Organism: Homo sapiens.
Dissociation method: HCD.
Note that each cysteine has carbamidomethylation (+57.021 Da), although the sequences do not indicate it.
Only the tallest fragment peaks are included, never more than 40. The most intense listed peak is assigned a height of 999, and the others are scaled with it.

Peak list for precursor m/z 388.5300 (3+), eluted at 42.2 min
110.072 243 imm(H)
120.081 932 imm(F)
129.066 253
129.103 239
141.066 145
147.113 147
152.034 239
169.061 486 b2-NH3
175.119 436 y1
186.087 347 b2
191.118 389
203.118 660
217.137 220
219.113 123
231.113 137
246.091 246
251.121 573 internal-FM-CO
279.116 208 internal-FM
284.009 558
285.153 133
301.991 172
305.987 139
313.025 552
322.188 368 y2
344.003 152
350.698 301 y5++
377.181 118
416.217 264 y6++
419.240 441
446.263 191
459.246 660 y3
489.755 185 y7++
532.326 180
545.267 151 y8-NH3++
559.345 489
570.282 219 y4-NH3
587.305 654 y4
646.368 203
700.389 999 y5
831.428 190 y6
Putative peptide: GQFMLQHFR, probability 99%
PTMs: none
Molecular formula: C53H78N16O12S
Calculated monoisotopic mass: 1162.5706 Da
Matched intensity: 54%
Source protein: tRNA wybutosine-synthesizing protein 4 (LCMT2, O60294)
Protein positions: 228-236
Residues whose order the peaks leave open: G1-Q2